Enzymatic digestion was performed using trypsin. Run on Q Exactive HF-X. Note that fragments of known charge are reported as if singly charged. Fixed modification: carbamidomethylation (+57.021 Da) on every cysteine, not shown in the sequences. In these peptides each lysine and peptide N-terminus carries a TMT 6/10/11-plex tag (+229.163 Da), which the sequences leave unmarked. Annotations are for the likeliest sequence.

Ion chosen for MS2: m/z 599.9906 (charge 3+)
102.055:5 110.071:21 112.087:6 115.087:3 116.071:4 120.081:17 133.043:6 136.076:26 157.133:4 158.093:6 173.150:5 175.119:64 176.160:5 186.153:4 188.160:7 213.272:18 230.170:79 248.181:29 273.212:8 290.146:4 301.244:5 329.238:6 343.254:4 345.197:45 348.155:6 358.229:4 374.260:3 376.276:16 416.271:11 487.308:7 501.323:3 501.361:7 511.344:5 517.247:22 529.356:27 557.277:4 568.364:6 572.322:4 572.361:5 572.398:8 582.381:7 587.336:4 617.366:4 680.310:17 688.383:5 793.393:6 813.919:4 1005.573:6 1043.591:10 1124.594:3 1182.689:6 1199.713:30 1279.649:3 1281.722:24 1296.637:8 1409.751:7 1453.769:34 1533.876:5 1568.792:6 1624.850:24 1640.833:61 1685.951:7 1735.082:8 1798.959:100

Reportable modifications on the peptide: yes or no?
Yes, report deamidation on N1.

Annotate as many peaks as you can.
whole tag 230.170
y1 175.119
b1 345.197
y10 1453.769
Imm-Y 136.076
y8 1281.722
b3 517.247
b4 680.310
b8 1409.751
y6 1005.573
Imm-C(cam) 133.043
b5 793.393
Imm-R-NH3 112.087
y1-NH3 158.093
KVD internal 572.361
y2 290.146
CVK internal 617.366

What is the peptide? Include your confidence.
N[Deamidated]GDYLCVKVDR
Confidence: very high

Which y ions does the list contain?
y1, y2, y6, y8 and y10.

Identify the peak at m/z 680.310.
The peak at m/z 680.310 is b4: the first 4 residues (NGDY), charge 1+.